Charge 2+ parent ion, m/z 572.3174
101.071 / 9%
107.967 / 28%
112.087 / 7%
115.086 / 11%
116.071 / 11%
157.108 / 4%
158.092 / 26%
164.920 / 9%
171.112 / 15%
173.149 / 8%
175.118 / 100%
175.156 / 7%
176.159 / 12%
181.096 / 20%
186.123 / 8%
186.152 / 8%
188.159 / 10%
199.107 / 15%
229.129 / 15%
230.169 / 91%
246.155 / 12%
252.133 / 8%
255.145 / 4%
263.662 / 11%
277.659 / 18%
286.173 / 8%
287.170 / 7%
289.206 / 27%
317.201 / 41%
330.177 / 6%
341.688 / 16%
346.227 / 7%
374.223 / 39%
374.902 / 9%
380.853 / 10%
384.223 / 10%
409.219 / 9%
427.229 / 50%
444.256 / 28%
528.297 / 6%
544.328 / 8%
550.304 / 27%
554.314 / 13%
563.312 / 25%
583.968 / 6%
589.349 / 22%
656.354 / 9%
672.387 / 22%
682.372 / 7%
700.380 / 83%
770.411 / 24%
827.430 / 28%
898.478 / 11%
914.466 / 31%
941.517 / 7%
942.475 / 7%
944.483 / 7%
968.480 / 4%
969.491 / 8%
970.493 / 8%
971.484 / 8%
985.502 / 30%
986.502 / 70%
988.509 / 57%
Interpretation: (+229.16)-SGPTQPTAR (very likely)
Chemical formula: C45[13C]4H83N14[15N]O16; Calculated monoisotopic mass: 1142.6247 Da; Organism: Mus musculus; Neutral mass: 1142.620 Da; Residues whose order the peaks leave open: P3-Q5, P6-T7
Peak annotations:
| m/z | ion |
|---|---|
| 175.118 | y1 |
| 246.155 | y2 |
| 444.256 | y4 |
| 770.411 | y7 |
| 827.430 | y8 |
| 317.201 | b1 |
| 374.223 | b2 |
| 700.380 | b5 |
| 898.478 | b7 |
| 157.108 | y1-H2O |
| 158.092 | y1-NH3 |
| 229.129 | y2-NH3 |
| 330.177 | y3-NH3 |
| 427.229 | y4-NH3 |
| 554.314 | b4-H2O |
| 682.372 | b5-H2O |
| 289.206 | a1 |
| 346.227 | a2 |
| 672.387 | a5 |
| 563.312 | precursor-H2O(2+) |
| 171.112 | internal PT-CO |
| 181.096 | internal PT-H2O |
| 199.107 | internal PT |
| 101.071 | imm(Q) |
| 112.087 | imm(R-NH3) |
| 230.169 | whole tag |

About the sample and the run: The biological source of the sample is Mus musculus. Sample conditions: material: CD4+ T cell blasts; extract: streptavidin affinity purification; mixed: p110δ-AviTag vs control pull-down, unstimulated vs TCR-stimulated. Cleavage enzyme: trypsin. The spectra come from Q Exactive Plus, and fragmentation was by HCD.